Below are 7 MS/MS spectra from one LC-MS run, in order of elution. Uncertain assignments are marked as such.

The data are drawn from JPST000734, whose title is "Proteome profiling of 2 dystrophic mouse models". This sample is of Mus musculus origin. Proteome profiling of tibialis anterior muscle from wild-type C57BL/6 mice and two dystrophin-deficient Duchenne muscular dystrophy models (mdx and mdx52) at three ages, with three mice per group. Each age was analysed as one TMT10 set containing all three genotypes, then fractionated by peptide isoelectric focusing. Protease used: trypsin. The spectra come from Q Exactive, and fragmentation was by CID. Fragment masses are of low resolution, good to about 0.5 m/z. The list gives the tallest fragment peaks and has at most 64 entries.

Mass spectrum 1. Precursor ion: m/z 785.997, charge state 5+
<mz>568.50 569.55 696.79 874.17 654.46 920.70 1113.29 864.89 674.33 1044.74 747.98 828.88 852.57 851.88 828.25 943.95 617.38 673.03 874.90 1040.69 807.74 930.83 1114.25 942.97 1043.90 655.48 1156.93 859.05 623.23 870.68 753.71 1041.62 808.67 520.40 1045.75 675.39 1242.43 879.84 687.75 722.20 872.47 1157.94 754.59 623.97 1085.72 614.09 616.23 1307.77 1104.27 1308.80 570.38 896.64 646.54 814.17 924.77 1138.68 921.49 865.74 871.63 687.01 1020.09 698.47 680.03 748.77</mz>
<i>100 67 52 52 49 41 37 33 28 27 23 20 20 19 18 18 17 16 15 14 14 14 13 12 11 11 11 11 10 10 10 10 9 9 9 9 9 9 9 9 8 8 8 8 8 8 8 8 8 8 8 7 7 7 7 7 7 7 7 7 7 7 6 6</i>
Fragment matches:
y3 +SGK[TMT6plex]: 520.40
y4 +P: 617.38
y5 +G: 674.33
y7 +PV: 870.68
y9 +P[Oxidation]G: 1040.69
y12 +P[Oxidation]GP: 1307.77
y12++: 654.46
y18++: 920.70
y23++: 1113.29
b18++: 1043.90
b18+++: 696.79
b20+++ +PG: 747.98
b21++ +A: 1156.93
b23+++ +P[Oxidation]G: 828.25
b24+++ +H: 874.17
y7-H2O: 852.57
b6-H2O: 698.47
y5 iso1: 675.39
y7 iso1: 871.63
y9 iso1: 1041.62
y12 iso1: 1308.80
First choice: [TMT6plex]-DGSP[Oxidation]GGK[TMT6plex]GDRGENGSP[Oxidation]GAPGAP[Oxidation]GHP[Oxidation]GPP[Oxidation]GPVGPSGK[TMT6plex]
Est. probability: 45%
Not ruled out: [TMT6plex]-DGSP[Oxidation]GGK[TMT6plex]GDRGENGSP[Oxidation]GAP[Oxidation]GAPGHP[Oxidation]GPP[Oxidation]GPVGPSGK[TMT6plex] (10%); [TMT6plex]-DGSP[Oxidation]GGK[TMT6plex]GDRGENGSPGAP[Oxidation]GAP[Oxidation]GHP[Oxidation]GPP[Oxidation]GPVGPSGK[TMT6plex] (5%); something unlisted (40%)

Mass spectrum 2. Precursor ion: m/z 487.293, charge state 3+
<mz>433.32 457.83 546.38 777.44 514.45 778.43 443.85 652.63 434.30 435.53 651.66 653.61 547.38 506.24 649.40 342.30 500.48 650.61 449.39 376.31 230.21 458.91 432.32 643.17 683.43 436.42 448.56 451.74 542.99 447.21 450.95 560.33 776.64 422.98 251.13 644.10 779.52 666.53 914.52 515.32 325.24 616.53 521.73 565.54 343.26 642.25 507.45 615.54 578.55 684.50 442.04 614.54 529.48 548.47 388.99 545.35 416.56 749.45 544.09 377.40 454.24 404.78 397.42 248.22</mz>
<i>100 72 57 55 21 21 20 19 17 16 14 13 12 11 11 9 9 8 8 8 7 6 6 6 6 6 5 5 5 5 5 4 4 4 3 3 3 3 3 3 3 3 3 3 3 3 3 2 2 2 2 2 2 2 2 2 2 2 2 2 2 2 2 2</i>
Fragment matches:
y1 +K[TMT6plex]: 376.31
y2 +G: 433.32
y3 +L: 546.38
y4 +H: 683.43
y4++: 342.30
b2 +[TMT6plex]-LY: 506.24
b3 +E[Methyl]: 649.40
b4 +Q: 777.44
b5 +H: 914.52
b5++: 457.83
b6++ +L: 514.45
b7++ +G: 542.99
y1 iso1: 377.40
y2 iso1: 434.30
y3 iso1: 547.38
y4 iso1: 684.50
b4 iso1: 778.43
First choice: [TMT6plex]-LYE[Methyl]QHLGK[TMT6plex]
Est. probability: 90%

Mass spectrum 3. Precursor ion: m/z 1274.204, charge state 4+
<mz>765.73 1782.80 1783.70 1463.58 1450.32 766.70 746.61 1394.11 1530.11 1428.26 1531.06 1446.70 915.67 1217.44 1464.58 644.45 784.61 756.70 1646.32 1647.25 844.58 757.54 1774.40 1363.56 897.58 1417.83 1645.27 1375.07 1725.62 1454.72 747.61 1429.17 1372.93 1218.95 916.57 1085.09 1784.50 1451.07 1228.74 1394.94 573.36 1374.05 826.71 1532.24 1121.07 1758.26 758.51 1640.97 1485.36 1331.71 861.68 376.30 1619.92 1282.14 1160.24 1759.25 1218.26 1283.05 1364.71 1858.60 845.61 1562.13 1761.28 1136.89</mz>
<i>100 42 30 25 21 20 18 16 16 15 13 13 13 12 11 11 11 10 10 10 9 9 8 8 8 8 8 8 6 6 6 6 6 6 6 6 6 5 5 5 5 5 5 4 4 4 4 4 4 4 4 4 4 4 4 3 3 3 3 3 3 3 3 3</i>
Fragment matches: none made
First choice: unassigned

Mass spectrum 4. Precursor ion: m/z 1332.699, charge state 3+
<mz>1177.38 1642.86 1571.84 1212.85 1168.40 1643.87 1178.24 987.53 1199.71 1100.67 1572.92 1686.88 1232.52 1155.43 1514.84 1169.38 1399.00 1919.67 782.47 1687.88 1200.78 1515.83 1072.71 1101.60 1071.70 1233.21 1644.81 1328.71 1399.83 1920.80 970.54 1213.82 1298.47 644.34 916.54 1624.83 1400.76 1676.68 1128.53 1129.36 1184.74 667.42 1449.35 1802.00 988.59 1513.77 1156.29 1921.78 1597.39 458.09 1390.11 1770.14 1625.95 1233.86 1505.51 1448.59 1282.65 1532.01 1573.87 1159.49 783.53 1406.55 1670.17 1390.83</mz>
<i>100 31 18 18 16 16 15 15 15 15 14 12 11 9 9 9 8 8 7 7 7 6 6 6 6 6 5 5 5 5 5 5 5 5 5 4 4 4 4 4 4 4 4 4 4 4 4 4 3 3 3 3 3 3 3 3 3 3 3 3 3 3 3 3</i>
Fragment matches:
y8: 1184.74
y17++: 1177.38
y20++ +EWQ: 1399.00
y27++: 1770.14
b3 +[TMT6plex]-EVW: 644.34
b6 +GTN: 916.54
b7 +A: 987.53
b8 +L: 1100.67
b9 +V: 1199.71
b10 +E: 1328.71
b11 +W: 1514.84
b12 +Q: 1642.86
b16++: 1155.43
b17++ +D: 1212.85
b23++: 1513.77
b12-H2O: 1624.83
b28-H2O++: 1802.00
b7 iso1: 988.59
b8 iso1: 1101.60
b9 iso1: 1200.78
b12 iso1: 1643.87
First choice: [TMT6plex]-EVWGTNALVEWQPPK[TMT6plex]DDGN[Deamidated]SEITGYFVQK[TMT6plex]
Est. probability: 60%
Not ruled out: [TMT6plex]-EVWGTNALVEWQ[Deamidated]PPK[TMT6plex]DDGNSEITGYFVQK[TMT6plex] (25%); [TMT6plex]-EVWGTNALVEWQPPK[TMT6plex]DDGNSEITGYFVQK[TMT6plex] with an M+1 precursor (5%)

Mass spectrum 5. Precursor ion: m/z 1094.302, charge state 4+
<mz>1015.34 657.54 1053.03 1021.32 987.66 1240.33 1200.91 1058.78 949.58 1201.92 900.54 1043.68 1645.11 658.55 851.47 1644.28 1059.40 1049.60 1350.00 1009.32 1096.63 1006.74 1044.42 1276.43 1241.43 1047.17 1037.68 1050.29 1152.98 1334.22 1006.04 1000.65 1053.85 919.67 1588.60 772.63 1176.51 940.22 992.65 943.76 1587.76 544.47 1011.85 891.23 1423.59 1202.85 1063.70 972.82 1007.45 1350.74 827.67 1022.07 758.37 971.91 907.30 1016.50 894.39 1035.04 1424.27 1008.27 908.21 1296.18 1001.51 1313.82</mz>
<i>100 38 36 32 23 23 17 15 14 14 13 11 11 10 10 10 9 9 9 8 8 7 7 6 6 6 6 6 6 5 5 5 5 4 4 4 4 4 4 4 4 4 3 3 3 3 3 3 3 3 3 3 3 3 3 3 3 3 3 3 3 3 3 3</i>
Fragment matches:
y4: 657.54
y5 +D: 772.63
y6 +F: 919.67
y9 +LPA: 1200.91
y10 +I: 1313.82
b21++: 1176.51
b23+++ +EA: 851.47
b24++ +F: 1350.00
b24+++: 900.54
b25++ +F: 1423.59
b25+++: 949.58
b26+++ +N: 987.66
b27+++ +T: 1021.32
b28++ +I: 1587.76
b28+++: 1058.78
b29++ +L: 1644.28
b27-H2O+++: 1015.34
b28-H2O+++: 1053.03
y4 iso1: 658.55
y9 iso1: 1201.92
First choice: [TMT6plex]-GGQ[Deamidated]AQATQGYLEDEHAGAHAEEAFFNTILPAFDPALK[TMT6plex]
Est. probability: 30%
Not ruled out: [TMT6plex]-GGQAQ[Deamidated]ATQGYLEDEHAGAHAEEAFFNTILPAFDPALK[TMT6plex] (25%); [TMT6plex]-GGQAQATQ[Deamidated]GYLEDEHAGAHAEEAFFNTILPAFDPALK[TMT6plex] (25%); [TMT6plex]-GGQAQATQGYLEDEHAGAHAEEAFFN[Deamidated]TILPAFDPALK[TMT6plex] (5%); something unlisted (15%)

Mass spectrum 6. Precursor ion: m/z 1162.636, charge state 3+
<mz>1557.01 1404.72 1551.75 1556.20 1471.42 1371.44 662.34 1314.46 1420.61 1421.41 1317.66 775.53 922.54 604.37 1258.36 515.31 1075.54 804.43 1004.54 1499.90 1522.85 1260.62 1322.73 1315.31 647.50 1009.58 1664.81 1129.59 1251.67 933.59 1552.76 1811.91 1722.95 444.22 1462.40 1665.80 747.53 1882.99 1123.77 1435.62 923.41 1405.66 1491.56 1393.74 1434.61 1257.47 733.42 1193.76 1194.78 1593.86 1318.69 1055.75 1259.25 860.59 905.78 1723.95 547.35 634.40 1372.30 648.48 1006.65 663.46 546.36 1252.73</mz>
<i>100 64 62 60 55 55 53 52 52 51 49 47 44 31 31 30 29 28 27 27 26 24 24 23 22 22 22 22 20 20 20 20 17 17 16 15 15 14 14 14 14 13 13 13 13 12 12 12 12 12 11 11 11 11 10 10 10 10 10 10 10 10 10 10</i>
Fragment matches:
y3 +GIK[TMT6plex]: 546.36
y4 +T: 647.50
b8: 1123.77
b11 +APE: 1420.61
b14++ +FIE: 905.78
b20++: 1257.47
y4 iso1: 648.48
First choice: [TMT6plex]-QFAPIHAEAPEFIEMSVEQEILVTGIK[TMT6plex] with an M+1 precursor
Est. probability: 35%
Not ruled out: [TMT6plex]-QFAPIHAEAPEFIEMSVEQ[Deamidated]EILVTGIK[TMT6plex] (5%); something unlisted (60%)

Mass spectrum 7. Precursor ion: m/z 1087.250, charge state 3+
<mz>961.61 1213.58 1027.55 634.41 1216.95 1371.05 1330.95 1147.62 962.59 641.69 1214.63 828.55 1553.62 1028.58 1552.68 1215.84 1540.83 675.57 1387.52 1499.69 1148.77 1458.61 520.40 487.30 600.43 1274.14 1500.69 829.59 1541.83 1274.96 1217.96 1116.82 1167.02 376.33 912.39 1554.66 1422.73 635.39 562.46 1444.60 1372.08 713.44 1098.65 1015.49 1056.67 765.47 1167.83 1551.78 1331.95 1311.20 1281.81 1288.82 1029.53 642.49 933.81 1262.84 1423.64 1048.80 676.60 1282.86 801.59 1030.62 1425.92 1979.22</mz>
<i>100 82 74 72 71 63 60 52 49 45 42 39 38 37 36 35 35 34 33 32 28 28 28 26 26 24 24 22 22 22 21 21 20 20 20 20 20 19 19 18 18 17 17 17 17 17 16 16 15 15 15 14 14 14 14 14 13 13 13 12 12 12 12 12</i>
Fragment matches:
y1 +K[TMT6plex]: 376.33
y3 +SG: 520.40
y4 +D: 635.39
y18++: 1116.82
y19++ +T: 1167.02
y20++ +V: 1216.95
y21++ +D: 1274.14
y22++ +I: 1330.95
y23++ +I: 1387.52
y25++ +AA: 1458.61
b3 +[TMT6plex]-DAA: 487.30
b4 +I: 600.43
b5 +I: 713.44
b6 +D: 828.55
b11++: 675.57
b23++: 1371.05
b9-NH3: 1098.65
y24++ or a12: 1422.73
b6 iso1: 829.59
First choice: [TMT6plex]-DAAIIDVTSSFTSLVLDN[Deamidated]VNRYDSGK[TMT6plex]
Est. probability: 60%
Not ruled out: [TMT6plex]-DAAIIDVTSSFTSLVLDNVN[Deamidated]RYDSGK[TMT6plex] (25%); something unlisted (15%)